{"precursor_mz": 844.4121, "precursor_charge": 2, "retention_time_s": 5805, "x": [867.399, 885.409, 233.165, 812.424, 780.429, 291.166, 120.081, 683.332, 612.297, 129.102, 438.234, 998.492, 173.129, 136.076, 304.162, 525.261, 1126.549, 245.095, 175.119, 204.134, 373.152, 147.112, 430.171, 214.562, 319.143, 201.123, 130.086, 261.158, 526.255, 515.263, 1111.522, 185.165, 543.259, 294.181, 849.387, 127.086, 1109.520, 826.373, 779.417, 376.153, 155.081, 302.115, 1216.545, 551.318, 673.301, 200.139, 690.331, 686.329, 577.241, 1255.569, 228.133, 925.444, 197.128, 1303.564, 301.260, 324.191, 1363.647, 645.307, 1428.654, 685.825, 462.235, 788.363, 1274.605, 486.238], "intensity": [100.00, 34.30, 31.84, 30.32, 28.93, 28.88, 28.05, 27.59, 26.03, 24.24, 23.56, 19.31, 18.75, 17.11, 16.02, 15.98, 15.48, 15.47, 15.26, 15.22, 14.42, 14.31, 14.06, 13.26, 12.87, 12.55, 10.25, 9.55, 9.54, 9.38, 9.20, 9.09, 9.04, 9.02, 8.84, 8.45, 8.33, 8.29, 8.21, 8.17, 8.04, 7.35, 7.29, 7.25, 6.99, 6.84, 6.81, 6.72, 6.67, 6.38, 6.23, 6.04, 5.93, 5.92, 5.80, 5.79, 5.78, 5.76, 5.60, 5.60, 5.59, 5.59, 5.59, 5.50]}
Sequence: IFGPM[+15.9949]QLW[+15.9949]ASSFSGK, 80% / IFGP[+15.9949]MQLW[+15.9949]ASSFSGK, 5%
Same sequence; the site is what is uncertain.
Source protein: Uncharacterized protein (PCOR1465_LOCUS1586, A0A7S1N0M7)
Residues: 119-133
Peak labels for the first candidate: y8-H2O = 867.399; y8 = 885.409; a2 = 233.165; y3 = 291.166; immonium F = 120.081; y7 = 683.332; y6 = 612.297; y1-H2O = 129.102; y4 = 438.234; y9 = 998.492; y5 = 525.261; y10 = 1126.549; PM[+15.9949] internal = 245.095; y2 = 204.134; PM[+15.9949]Q internal = 373.152; y1 = 147.112; y1-NH3 = 130.086; b2 = 261.158; QLW[+15.9949]A internal = 515.263; GP-CO internal = 127.086; y10-NH3 = 1109.520; GP internal = 155.081; GPM[+15.9949] internal = 302.115; b6-NH3 = 673.301; b6 = 690.331; y12(2+)+i = 686.329; y11-H2O = 1255.569; y12(2+) = 685.825; PM[+15.9949]QL internal = 486.238

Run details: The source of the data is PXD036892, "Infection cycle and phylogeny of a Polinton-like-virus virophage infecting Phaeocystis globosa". The sample: method: Q Exactive HF. Protease: trypsin. The technique used to fragment the peptides was HCD.